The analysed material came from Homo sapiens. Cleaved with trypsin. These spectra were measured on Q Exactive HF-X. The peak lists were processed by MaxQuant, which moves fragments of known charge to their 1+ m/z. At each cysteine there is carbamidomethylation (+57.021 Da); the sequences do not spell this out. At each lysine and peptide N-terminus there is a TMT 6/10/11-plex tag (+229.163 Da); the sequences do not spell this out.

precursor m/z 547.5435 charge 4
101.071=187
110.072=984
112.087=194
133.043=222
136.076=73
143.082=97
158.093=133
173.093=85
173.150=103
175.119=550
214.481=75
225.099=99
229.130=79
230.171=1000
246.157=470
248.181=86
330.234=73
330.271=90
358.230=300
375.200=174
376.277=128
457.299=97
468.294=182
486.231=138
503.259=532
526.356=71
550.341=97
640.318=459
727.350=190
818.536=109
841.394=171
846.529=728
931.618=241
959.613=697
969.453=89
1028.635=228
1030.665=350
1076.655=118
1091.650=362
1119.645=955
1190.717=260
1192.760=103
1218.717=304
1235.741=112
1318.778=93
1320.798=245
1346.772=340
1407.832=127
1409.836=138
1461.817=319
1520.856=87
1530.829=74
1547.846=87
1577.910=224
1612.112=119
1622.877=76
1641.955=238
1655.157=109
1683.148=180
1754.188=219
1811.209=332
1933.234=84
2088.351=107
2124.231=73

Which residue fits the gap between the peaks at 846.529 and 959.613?
Taking the difference yields 113.084, in agreement with leucine or isoleucine (L/I), residue mass 113.084.

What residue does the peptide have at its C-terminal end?
Arginine, symbol R.

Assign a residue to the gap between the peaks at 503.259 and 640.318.
Between the peaks lies a gap of 137.059, matching histidine (H), for which the residue mass is 137.059.

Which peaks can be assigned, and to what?
intact tag (230.17), imm H (110.07), b5 (1119.65), b3 (846.53), b4 (959.61), y1 (175.12), y4 (503.26), y2 (246.16), y5 (640.32), a5 (1091.65), b7 (1346.77), b6 (1218.72), b1 (358.23), a6 (1190.72), a4 (931.62), imm C(cam) (133.04), imm R-NH3 (112.09), y6 (727.35), imm Q (101.07), y3 (375.20), y7 (841.39), y4-NH3 (486.23), y1-NH3 (158.09), a3 (818.54), int SH (225.10), a7 (1318.78), y8 (969.45), b9 (1547.85), y2-NH3 (229.13), b9-NH3 (1530.83), a1 (330.23)

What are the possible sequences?
QMKLCVQNSHQEAR
Reliability: 99%
Not ruled out: none

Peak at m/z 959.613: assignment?
m/z 959.613 corresponds to b4, i.e. the first 4 residues (QMKL), charge 1+.

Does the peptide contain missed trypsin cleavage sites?
1 missed: after K3.

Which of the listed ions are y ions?
y1, y2, y3, y4, y5, y6, y7 and y8.